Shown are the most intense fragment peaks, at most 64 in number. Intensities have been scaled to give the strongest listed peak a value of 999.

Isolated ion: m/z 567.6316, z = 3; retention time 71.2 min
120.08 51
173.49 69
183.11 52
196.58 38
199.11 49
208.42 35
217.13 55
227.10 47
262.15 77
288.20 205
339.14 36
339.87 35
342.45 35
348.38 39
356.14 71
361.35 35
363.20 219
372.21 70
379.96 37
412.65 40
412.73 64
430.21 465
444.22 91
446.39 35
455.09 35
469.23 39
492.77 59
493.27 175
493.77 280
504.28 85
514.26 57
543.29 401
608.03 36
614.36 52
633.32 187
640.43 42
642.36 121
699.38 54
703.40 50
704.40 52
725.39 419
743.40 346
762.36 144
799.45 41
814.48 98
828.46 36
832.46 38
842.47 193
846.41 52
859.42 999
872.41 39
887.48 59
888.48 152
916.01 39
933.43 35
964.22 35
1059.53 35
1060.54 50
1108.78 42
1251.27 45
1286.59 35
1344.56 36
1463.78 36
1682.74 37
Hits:
* RTDAVVTVPEELESR	0.99
Molecular formula: C71H121N21O27
Intensity explained: 64%
Observed mass: 1699.873 Da
Fragment matches:
262.15  y2
504.28  y4
633.32  y5
762.36  y6
859.42  y7
430.21  y7(2+)
1059.53  y9
444.22  b4
543.29  b5
642.36  b6
743.40  b7
372.21  b7(2+)
842.47  b8
725.39  b7-H2O
363.20  b7-H2O(2+)
412.73  b8-H2O(2+)
614.36  a6
814.48  a8
199.11  PE-CO internal
227.10  PE internal
356.14  PEE internal
469.23  PEEL internal

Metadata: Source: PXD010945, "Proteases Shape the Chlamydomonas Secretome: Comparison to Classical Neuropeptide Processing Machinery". The biological material was derived from Chlamydomonas reinhardtii. Recorded for this sample: material: soluble secretome of mating gametes; extract: SDS-PAGE gel slice, tryptic digest. Cleaved with trypsin. Spectra were acquired on Orbitrap Fusion.